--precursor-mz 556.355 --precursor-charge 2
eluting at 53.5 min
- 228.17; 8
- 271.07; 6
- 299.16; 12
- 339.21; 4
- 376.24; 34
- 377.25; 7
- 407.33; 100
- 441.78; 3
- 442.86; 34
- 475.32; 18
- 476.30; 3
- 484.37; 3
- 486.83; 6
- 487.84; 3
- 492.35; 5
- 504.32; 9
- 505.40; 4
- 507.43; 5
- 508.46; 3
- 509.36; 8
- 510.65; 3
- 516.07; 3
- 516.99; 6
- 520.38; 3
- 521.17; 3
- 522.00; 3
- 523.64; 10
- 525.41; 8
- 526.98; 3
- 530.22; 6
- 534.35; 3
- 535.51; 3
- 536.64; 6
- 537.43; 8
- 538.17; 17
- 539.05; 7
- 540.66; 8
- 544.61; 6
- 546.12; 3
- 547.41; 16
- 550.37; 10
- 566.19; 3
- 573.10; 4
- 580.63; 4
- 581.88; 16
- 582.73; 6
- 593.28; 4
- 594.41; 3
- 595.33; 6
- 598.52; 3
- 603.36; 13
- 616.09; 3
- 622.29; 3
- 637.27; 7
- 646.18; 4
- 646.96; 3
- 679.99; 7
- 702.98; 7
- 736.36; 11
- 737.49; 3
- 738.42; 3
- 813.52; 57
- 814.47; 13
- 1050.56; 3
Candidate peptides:
#1 AGVAPLQVK[+229.1629] | 99%
PTMs: a TMT 6/10/11-plex tag on K9
Explained intensity: 58%
Backbone bonds with an ion: 5 of 8
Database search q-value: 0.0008
From protein: Filamin-A (FLNA, P21333)
Protein positions: 1478-1486
Precursor neutral mass: 1110.695 Da
Annotated peaks: y(1) 376.24, y(2) 475.32, y(3) 603.36, y(5) 813.52, y(5) 2+ 407.33, y(6) 2+ 442.86, b(3) 228.17, b(4) 299.16, b(6) 509.36, b(7) 637.27, b(8) 736.36, parent-H2O 2+ 547.41, y(1) isotope 377.25, y(2) isotope 476.30, b(8) isotope 737.49, y(5) isotope 814.47

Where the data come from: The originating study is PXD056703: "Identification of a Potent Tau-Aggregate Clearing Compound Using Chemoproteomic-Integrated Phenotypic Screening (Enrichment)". The analysed material came from Homo sapiens. Recorded for this sample: strain: SH-SY5Y; material: cell lysate; extract: streptavidin enrichment of probe-labelled proteins. Proteins were subjected to digestion with trypsin. MS instrument: Orbitrap Fusion Lumos | fragmentation: CID. MS2 resolution: low (0.5 m/z tolerance).